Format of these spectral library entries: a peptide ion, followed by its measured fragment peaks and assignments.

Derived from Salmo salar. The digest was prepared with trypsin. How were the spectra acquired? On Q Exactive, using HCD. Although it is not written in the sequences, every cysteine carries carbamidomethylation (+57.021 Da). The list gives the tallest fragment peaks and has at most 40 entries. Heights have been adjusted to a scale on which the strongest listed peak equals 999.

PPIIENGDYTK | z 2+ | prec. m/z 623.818
101.071 90
102.056 78 Imm-E
104.053 82
110.072 399
126.055 251
129.102 839 y1-H2O
130.086 503 y1-NH3
136.076 768 Imm-Y
147.113 751 y1
159.076 163
167.118 129 a2
172.072 82 int NG
175.119 82
183.149 999 int PI-CO
195.113 166 b2
199.181 97 int II-CO
211.144 639 int PI
217.137 89
227.174 85 int II
230.149 125 y2-H2O
234.144 120
248.160 504 y2
308.196 317 b3
324.228 96 int PII
398.130 112
411.224 282 y3
421.279 209 b4
453.270 101 int PIIE
550.323 88 b5
575.293 399 y10 2+
583.270 129 y5
586.329 78
697.321 233 y6
808.339 120 y7-H2O
826.358 290 y7
836.414 486 b8
837.407 134
939.440 673 y8
1052.521 271 y9
1149.577 302 y10
Estimated confidence: 99%

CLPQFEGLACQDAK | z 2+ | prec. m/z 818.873
110.071 96
115.087 156
120.081 154 Imm-F
129.102 181 y1-H2O
130.086 91 y1-NH3
133.043 96 a1
136.075 176
147.113 138 y1
155.117 92
173.128 206
183.112 64
187.143 56
198.123 104 int PQ-CO
201.123 90 y2-NH3
218.149 161 y2
226.118 721 int PQ
228.135 68
229.100 101
246.127 999 a2
274.122 109 b2
373.187 116 int PQF
445.279 58
461.236 72 y4
502.228 79 int PQFE
558.356 60
621.261 156 y5
673.807 59 y12-NH3 2+
682.322 233 y12 2+
692.305 132 y6
721.418 69
796.813 78
805.379 71 y7
838.498 54
862.402 193 y8
991.455 187 y9
1033.501 53
1138.510 263 y10
1139.533 75
1221.650 68
1363.625 84 y12
Estimated confidence: 99%